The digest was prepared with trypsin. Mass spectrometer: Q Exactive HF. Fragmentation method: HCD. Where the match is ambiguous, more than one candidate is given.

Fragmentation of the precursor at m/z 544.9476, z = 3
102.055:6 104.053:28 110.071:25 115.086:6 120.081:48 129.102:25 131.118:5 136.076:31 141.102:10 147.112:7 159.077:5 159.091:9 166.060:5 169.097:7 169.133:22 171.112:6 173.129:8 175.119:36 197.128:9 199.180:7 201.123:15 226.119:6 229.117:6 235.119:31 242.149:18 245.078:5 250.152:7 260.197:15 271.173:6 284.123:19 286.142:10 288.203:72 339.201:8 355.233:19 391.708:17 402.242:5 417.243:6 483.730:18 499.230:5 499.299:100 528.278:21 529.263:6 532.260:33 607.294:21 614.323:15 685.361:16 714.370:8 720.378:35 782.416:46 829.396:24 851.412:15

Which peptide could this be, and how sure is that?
{"FPHPQLMPADPVQR": "99%"}

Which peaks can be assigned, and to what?
175.119  y1+
402.242  y3+
499.299  y4+
250.152  y4++
614.323  y5+
685.361  y6+
782.416  y7+
391.708  y7++
607.294  b5+
720.378  b6+
851.412  b7+
141.102  internal-PA-CO
169.097  internal-PA
169.133  internal-PV-CO
197.128  internal-PV
226.119  internal-PQ
235.119  internal-PH
242.149  internal-QL
284.123  internal-PAD
339.201  internal-PQL
104.053  immonium M
110.071  immonium H
120.081  immonium F

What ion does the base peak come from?
Ion y4+ is the peak at m/z 499.299: the last 4 residues (PVQR), charge 1+.

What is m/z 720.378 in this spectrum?
For m/z 720.378, the assignment is b6+: the first 6 residues (FPHPQL), charge 1+.

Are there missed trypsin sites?
No.

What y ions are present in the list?
y1, y3, y4, y5, y6 and y7.